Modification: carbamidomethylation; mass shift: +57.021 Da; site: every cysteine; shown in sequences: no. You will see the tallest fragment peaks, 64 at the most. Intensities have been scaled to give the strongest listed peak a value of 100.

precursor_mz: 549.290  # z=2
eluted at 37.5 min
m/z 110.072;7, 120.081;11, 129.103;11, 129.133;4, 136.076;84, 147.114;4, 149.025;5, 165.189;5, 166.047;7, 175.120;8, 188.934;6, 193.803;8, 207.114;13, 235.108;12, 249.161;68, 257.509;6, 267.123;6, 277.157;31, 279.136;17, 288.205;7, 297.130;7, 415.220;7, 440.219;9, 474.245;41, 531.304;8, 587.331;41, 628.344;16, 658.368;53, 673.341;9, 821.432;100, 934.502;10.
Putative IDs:
1. YLYALGQNR - 0.99
Elemental formula: C50H76N14O14
Calculated mass: 1096.5665 Da
Share of listed intensity explained: 74%
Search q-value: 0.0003
Protein match: Hydroxylysine kinase (HYKK, A2RU49)
Organism: Homo sapiens
Order not shown by the fragments: Y1-L2, G6-N8
Peak assignments:
- 821.432: y7+
- 136.076: immonium Y
- 249.161: a2+
- 658.368: y6+
- 587.331: y5+
- 474.245: y4+
- 277.157: b2+
- 207.114: int(YA-CO)
- 235.108: int(YA)
- 440.219: b3+
- 175.120: y1+

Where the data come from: This one is from Homo sapiens. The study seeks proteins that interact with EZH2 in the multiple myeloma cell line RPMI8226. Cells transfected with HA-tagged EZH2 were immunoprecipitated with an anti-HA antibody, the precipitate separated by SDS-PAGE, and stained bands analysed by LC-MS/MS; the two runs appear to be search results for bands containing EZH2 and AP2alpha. Experimental condition: strain: RPMI8226; material: myeloma cell line immunoprecipitate; genotype: transfected with HA-EZH2 plasmid; treatment: anti-HA immunoprecipitation (bait HA-EZH2); extract: anti-HA immunoprecipitate, SDS-PAGE gel band, trypsin digest. Proteins were digested with trypsin. MS instrument: LTQ Orbitrap | fragmentation: HCD.